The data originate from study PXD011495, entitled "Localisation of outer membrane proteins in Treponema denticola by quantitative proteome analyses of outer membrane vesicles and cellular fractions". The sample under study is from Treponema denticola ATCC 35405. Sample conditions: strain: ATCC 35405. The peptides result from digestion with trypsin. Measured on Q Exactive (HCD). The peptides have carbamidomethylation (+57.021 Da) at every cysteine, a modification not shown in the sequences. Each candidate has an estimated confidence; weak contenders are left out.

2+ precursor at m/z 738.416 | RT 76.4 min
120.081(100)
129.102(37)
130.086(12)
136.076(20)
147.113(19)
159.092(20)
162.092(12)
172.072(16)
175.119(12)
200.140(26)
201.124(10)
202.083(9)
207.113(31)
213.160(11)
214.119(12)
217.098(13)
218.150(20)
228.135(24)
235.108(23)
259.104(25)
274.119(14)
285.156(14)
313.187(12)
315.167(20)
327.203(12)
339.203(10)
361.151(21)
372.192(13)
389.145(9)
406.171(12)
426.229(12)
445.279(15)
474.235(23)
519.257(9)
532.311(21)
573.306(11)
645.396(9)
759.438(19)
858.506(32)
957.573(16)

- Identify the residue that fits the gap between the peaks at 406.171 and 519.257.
  With a residue mass of 113.084, leucine or isoleucine (L/I) matches the gap of 113.086.

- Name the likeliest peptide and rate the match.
    FSGNLVVNLSNIAK - 0.99

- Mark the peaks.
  {"147.113": "y1", "218.150": "y2", "445.279": "y4", "532.311": "y5", "645.396": "y6", "759.438": "y7", "858.506": "y8", "957.573": "y9", "235.108": "b2", "406.171": "b4", "519.257": "b5", "129.102": "y1-H2O", "130.086": "y1-NH3", "200.140": "y2-H2O", "201.124": "y2-NH3", "217.098": "b2-H2O", "274.119": "b3-H2O", "389.145": "b4-NH3", "207.113": "a2", "172.072": "internal GN", "202.083": "internal SN", "213.160": "internal LV", "214.119": "internal VN", "228.135": "internal NL", "259.104": "internal SGN", "285.156": "internal GNL", "313.187": "internal VVN", "315.167": "internal NLS", "327.203": "internal NLV", "120.081": "F immonium"}

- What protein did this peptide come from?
  Uridylate kinase (TDE_2085, Q73KY2), residues 138 to 151.

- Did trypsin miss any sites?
  Count: 0.